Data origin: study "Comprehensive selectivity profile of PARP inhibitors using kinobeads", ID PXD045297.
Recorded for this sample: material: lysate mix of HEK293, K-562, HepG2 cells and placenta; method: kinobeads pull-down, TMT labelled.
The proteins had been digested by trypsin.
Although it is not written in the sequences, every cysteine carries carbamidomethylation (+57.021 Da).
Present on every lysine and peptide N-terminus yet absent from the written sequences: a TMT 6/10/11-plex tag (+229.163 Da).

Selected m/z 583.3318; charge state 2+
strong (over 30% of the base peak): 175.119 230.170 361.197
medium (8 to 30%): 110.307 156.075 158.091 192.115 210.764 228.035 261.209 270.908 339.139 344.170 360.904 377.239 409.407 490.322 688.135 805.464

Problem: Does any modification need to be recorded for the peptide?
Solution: No, none to report.

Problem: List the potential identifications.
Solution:
1) FIISDWR [95%]

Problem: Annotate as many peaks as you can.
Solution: 158.091 [y1-17], 175.119 [y1], 230.170 [cleaved tag], 344.170 [y2-17], 361.197 [y2], 377.239 [b1], 490.322 [b2], 805.464 [b5]

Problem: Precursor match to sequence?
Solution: Compared with the calculated m/z (583.3320), the error amounts to -0.3 ppm.

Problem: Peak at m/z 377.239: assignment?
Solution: m/z 377.239 = b1; the first residue (F), charge 1+.

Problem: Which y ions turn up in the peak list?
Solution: y1 and y2.

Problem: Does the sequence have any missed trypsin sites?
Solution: There are none.